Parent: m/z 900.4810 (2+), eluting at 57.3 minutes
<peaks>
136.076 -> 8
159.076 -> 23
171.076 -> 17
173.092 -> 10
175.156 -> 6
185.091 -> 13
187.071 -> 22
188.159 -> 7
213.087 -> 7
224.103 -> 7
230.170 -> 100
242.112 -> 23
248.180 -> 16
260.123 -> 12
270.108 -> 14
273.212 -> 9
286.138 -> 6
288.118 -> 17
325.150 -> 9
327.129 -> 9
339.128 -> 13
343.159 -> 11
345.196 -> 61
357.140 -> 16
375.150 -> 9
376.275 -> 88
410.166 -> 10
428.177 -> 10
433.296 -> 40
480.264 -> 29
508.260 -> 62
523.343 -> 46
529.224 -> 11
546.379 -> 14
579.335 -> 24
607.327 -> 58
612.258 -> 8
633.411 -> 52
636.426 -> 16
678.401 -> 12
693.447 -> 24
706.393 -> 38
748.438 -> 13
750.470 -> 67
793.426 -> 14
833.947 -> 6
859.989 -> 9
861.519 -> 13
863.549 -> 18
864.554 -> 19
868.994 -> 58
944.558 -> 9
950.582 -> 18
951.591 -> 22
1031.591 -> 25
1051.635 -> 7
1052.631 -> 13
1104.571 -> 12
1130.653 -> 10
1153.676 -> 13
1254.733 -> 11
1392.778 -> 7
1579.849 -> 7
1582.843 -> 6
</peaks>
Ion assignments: y1 at 376.275; y2 at 523.343; y3 at 636.426; y4 at 693.447; y5 at 750.470; y6 at 863.549; y7 at 950.582; y8 at 1051.635; b2 at 187.071; b3 at 288.118; b4 at 375.150; b3-H2O at 270.108; b4-H2O at 357.140; b5-H2O at 428.177; b6-H2O at 529.224; a2 at 159.076; a3 at 260.123; tag ion at 230.170; y6 13C at 864.554
Peptide matches:
* DATSATTTTSLGGLFK[TMT6plex] | 99%
Molecular formula: C75[13C]4H131N18[15N]O28; Calculated mass: 1798.9515 Da; Precursor neutral mass: 1798.947 Da; Order taken from the database: D1-A2, A5-T8

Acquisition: Peptides were generated by digestion with trypsin.